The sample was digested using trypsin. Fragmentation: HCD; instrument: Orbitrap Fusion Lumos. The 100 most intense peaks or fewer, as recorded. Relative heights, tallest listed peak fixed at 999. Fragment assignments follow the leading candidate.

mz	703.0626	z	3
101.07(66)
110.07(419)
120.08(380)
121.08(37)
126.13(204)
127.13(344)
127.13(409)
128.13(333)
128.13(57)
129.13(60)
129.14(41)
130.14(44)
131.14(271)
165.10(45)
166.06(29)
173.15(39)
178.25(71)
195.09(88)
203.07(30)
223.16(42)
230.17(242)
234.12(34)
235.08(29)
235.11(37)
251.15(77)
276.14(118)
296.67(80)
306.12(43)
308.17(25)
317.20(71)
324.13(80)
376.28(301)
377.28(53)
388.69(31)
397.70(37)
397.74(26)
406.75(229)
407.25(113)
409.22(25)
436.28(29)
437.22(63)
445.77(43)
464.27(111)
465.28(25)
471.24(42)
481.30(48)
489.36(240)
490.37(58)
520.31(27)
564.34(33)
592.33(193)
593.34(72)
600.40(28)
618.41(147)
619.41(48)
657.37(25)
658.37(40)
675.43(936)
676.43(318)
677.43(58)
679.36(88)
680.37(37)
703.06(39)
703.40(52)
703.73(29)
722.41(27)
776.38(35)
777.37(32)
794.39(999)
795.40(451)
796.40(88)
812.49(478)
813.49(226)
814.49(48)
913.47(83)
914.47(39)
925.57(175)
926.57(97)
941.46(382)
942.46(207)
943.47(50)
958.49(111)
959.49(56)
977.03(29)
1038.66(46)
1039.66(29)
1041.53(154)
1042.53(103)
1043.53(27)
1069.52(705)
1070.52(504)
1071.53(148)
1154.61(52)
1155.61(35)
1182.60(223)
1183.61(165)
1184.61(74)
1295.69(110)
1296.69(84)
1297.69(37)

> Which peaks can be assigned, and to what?
y1 +K[TMT6plex] = 376.28, y2 +I = 489.36, y3 +E = 618.41, y4 +G = 675.43, y5 +H = 812.49, y5 2+ = 406.75, y6 +L = 925.57, y7 +I = 1038.66, b1 +[TMT6plex]-S = 317.20, b2 +F = 464.27, b3 +Q = 592.33, b4 +S = 679.36, b5 +D = 794.39, b6 +F = 941.46, b7 +Q = 1069.52, b8 +I = 1182.60, b9 +L = 1295.69, y3-H2O = 600.40, y5-H2O 2+ = 397.74, b5-H2O = 776.38, b5-NH3 = 777.37, a2 = 436.28, a3 = 564.34, a6 = 913.47, a7 = 1041.53, a8 = 1154.61, precursor 3+ = 703.06, internal HG = 195.09, internal SD = 203.07, internal LH-CO = 223.16, internal LH = 251.15, internal FQ = 276.14, internal HGE-H2O = 306.12, internal LHG = 308.17, internal HGE = 324.13, internal LHGE = 437.22, Imm-Q = 101.07, Imm-H = 110.07, Imm-F = 120.08, tag ion = 230.17, reporter ion = 126.13, reporter ion = 127.13, reporter ion = 127.13, reporter ion = 128.13, reporter ion = 128.13, reporter ion = 129.13, reporter ion = 129.14, reporter ion = 130.14, reporter ion = 131.14, Imm-F 13C = 121.08, y1 13C = 377.28, y5 2+ 13C = 407.25, b2 13C = 465.28, y2 13C = 490.37, b3 13C = 593.34, y3 13C = 619.41, y4 13C = 676.43, y4 13C2 = 677.43, b4 13C = 680.37, precursor 3+ 13C = 703.40, precursor 3+ 13C2 = 703.73, b5 13C = 795.40, b5 13C2 = 796.40, y5 13C = 813.49, y5 13C2 = 814.49, a6 13C = 914.47, y6 13C = 926.57, b6 13C = 942.46, b6 13C2 = 943.47, y7 13C = 1039.66, a7 13C = 1042.53, a7 13C2 = 1043.53, b7 13C = 1070.52, b7 13C2 = 1071.53, a8 13C = 1155.61, b8 13C = 1183.61, b8 13C2 = 1184.61, b9 13C = 1296.69, b9 13C2 = 1297.69

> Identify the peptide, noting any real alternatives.
- [TMT6plex]-SFQSDFQILHGEIK[TMT6plex]	secure